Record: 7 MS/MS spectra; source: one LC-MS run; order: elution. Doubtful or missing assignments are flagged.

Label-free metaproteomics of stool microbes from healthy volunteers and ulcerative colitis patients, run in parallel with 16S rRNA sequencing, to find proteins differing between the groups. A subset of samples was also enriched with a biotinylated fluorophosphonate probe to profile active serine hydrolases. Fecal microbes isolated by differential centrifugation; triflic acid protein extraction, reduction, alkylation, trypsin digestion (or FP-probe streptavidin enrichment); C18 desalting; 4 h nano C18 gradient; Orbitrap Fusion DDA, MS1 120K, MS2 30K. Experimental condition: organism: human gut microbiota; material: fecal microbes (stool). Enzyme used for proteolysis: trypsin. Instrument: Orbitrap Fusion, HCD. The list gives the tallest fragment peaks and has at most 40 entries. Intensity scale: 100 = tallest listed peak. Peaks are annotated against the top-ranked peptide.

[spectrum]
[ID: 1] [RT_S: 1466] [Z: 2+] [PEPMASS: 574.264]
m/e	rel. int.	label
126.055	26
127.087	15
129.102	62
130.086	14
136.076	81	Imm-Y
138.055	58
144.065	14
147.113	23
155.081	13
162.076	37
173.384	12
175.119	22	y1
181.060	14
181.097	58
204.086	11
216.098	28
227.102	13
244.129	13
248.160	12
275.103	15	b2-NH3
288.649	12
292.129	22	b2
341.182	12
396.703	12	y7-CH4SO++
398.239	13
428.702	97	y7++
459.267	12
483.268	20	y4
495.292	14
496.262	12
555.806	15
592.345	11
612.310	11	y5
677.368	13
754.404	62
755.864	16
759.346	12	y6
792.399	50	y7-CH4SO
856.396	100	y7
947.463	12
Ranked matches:
1. YQPM[+15.9949]EPNPR | highly likely
Chemical formula: C49H74N14O16S
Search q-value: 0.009

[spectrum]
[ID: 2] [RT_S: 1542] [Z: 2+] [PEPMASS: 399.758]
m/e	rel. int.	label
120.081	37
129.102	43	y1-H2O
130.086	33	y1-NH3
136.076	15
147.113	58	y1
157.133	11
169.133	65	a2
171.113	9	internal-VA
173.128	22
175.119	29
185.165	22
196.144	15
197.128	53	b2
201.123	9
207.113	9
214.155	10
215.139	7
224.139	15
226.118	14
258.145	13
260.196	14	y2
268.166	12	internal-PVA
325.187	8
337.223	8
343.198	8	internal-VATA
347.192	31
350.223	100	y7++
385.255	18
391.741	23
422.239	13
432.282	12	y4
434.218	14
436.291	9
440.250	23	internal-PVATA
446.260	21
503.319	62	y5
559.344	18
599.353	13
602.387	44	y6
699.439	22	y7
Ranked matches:
1. VPVATAIK | highly likely
Chemical formula: C37H67N9O10
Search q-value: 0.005

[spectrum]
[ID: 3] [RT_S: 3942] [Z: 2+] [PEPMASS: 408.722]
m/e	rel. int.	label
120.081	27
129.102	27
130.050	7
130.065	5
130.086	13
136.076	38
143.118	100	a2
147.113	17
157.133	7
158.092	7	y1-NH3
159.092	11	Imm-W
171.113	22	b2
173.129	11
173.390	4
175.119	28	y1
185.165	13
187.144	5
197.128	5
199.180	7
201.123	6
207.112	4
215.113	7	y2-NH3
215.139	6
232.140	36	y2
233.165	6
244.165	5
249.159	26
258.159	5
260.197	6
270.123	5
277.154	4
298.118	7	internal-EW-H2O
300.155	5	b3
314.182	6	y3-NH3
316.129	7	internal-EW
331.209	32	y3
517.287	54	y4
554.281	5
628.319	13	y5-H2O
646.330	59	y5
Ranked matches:
1. GLEWVGR | more likely than not

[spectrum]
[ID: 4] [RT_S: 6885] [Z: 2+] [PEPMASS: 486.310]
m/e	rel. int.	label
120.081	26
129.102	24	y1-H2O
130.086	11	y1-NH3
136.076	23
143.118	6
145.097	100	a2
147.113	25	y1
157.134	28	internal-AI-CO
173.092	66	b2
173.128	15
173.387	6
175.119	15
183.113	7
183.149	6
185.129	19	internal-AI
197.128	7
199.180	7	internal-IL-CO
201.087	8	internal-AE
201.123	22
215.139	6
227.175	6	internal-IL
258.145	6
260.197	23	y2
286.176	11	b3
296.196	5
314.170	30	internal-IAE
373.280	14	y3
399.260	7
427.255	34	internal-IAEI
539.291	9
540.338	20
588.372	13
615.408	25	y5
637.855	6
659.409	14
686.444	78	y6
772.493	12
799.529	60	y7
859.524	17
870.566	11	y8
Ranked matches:
1. TAIAEILLK | highly likely
Chemical formula: C45H82N10O13

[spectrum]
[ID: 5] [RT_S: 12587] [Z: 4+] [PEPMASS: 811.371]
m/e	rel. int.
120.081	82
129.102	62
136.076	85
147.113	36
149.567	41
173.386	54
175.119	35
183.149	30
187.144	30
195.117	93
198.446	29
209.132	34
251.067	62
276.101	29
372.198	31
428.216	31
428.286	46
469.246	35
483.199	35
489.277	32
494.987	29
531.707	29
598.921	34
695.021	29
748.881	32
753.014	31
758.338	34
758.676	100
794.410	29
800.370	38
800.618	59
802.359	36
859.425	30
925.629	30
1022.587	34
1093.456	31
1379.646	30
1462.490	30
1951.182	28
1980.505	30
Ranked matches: no peptide assigned

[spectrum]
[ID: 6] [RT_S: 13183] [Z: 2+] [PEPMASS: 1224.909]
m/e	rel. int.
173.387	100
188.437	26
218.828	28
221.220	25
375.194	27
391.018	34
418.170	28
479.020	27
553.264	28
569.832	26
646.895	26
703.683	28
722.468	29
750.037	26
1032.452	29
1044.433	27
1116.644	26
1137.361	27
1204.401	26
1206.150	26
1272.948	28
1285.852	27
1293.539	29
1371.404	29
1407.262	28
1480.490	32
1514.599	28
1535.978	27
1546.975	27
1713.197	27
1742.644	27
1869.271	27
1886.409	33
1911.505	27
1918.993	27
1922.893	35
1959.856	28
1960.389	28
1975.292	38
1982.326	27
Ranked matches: no reliable match

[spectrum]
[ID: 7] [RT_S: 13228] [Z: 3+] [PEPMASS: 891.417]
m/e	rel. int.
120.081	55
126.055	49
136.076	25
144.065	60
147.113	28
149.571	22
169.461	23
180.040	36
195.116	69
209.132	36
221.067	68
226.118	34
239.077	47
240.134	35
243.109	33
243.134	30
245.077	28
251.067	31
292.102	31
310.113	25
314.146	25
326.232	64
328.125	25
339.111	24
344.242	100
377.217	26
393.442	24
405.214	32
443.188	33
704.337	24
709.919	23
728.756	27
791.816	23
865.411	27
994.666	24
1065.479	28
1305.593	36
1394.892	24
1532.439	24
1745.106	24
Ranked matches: unidentified